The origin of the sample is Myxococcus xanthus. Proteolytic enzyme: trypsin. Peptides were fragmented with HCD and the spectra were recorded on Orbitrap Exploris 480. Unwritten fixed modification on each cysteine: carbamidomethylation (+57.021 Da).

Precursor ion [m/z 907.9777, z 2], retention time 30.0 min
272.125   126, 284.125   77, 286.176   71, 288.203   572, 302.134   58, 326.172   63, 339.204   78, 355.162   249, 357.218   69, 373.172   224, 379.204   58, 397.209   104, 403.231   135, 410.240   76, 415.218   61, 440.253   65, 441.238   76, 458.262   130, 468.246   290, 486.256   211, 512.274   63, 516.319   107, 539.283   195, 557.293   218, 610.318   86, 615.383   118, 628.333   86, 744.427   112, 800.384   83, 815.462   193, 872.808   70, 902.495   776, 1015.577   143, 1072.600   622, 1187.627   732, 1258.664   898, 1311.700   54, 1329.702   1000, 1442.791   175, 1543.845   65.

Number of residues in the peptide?
Residue count: 18.

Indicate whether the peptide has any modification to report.
No, nothing to report.

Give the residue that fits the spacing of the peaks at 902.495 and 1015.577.
Peak-to-peak difference 113.082; matches leucine or isoleucine (L/I), residue mass 113.084.

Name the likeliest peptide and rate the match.
AAETLAADGISAEVIDLR (confident)

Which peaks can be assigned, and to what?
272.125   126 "b3", 284.125   77 "int. AET-H2O", 286.176   71 "int. TLA", 288.203   572 "y2", 302.134   58 "int. AET", 326.172   63 "?", 339.204   78 "?", 355.162   249 "b4-H2O", 357.218   69 "?", 373.172   224 "b4", 379.204   58 "?", 397.209   104 "?", 403.231   135 "y3", 410.240   76 "?", 415.218   61 "int. AETL", 440.253   65 "?", 441.238   76 "?", 458.262   130 "a5", 468.246   290 "b5-H2O", 486.256   211 "b5", 512.274   63 "?", 516.319   107 "y4", 539.283   195 "b6-H2O", 557.293   218 "b6", 610.318   86 "b7-H2O", 615.383   118 "y5", 628.333   86 "b7", 744.427   112 "y6", 800.384   83 "b9", 815.462   193 "y7", 872.808   70 "?", 902.495   776 "y8", 1015.577   143 "y9", 1072.600   622 "y10", 1187.627   732 "y11", 1258.664   898 "y12", 1311.700   54 "y13-H2O", 1329.702   1000 "y13", 1442.791   175 "y14", 1543.845   65 "y15".

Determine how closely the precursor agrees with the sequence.
-0.7 ppm, based on a calculated m/z of 907.9784.